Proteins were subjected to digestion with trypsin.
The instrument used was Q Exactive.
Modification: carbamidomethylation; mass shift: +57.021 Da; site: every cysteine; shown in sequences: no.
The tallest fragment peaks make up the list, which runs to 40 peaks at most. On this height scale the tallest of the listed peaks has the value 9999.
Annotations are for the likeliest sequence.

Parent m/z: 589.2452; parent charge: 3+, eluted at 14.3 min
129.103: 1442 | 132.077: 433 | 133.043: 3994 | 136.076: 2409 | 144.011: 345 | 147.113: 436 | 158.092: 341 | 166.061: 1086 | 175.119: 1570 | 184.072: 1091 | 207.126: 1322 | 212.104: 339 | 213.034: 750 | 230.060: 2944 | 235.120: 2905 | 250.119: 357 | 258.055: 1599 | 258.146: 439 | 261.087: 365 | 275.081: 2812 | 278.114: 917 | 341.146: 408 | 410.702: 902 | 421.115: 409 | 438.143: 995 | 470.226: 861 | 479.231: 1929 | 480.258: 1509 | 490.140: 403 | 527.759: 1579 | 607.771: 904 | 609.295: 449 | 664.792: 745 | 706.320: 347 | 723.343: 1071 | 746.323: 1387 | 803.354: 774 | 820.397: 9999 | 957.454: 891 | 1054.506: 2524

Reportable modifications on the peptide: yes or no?
Modifications to report: none.

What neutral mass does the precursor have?
1764.714 Da, found by subtracting 1.00728 from the m/z and multiplying the difference by 3.

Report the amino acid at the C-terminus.
R (arginine).

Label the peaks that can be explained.
y1: 175.119
y4: 480.258
y5: 609.295
y6: 723.343
y7: 820.397
y7 2+: 410.702
y8: 957.454
y8 2+: 479.231
y9: 1054.506
y9 2+: 527.759
y10 2+: 607.771
y11 2+: 664.792
y12 2+: 746.323
y13 2+: 803.354
b2: 275.081
b3: 438.143
y1-NH3: 158.092
y6-NH3: 706.320
y8-H2O 2+: 470.226
b2-NH3: 258.055
b3-NH3: 421.115
a1: 133.043
internal-PH-CO: 207.126
internal-PN: 212.104
internal-PH: 235.120
internal-NY-CO: 250.119
internal-NY: 278.114
internal-PNE: 341.146
imm(Y): 136.076

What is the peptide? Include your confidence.
CNYNCPHPNEASFR
Certainty: very strong